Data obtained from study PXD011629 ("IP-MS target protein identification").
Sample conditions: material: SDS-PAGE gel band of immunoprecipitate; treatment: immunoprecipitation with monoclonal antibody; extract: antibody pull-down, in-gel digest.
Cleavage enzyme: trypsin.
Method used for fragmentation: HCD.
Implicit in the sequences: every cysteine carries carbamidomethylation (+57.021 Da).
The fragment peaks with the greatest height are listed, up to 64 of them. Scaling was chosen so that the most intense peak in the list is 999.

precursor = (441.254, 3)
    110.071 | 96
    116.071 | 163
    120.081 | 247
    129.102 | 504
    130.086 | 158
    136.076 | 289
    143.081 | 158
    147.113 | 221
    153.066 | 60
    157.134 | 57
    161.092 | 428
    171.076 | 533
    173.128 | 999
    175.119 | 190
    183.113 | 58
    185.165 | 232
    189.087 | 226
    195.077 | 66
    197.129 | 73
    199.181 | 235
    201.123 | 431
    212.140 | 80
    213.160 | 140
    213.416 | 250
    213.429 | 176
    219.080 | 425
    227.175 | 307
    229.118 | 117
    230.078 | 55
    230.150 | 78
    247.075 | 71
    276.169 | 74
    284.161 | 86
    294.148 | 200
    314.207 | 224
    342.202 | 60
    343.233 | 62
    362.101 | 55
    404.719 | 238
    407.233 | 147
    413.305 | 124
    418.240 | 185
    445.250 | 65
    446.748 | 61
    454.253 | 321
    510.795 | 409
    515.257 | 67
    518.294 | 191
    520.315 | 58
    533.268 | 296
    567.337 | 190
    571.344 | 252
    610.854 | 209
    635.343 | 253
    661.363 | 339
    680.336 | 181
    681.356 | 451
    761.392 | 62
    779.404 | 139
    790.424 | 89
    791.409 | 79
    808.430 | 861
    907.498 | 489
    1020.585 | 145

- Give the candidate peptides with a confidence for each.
  TSILVFKDRDK, probability 99%

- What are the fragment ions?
  SI-CO internal (173.128) | y6 (808.430) | b2-H2O (171.076) | y1-H2O (129.102) | y7 (907.498) | SI internal (201.123) | a2 (161.092) | y8²⁺ (510.795) | y5 (661.363) | y7²⁺ (454.253) | IL internal (227.175) | y4 (533.268) | immonium F (120.081) | y6²⁺ (404.719) | IL-CO internal (199.181) | LV-CO internal (185.165) | b2 (189.087) | SIL internal (314.207) | y1 (147.113) | y10²⁺ (610.854) | y9²⁺ (567.337) | y3 (418.240) | y1-NH3 (130.086) | y8 (1020.585) | LV internal (213.160) | y6-H2O (790.424) | b3-H2O (284.161) | y6-NH3 (791.409) | FK internal (276.169) | y4-H2O (515.257) | y7-H2O²⁺ (445.250) | SI-H2O internal (183.113)

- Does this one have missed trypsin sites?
  2 in total, after K7 and R9.

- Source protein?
  Serine/threonine-protein kinase RIO1 (RIOK1, Q9BRS2, Homo sapiens), residues 212 to 222.

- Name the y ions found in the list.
  y1, y3, y4, y5, y6, y7, y8, y9 and y10.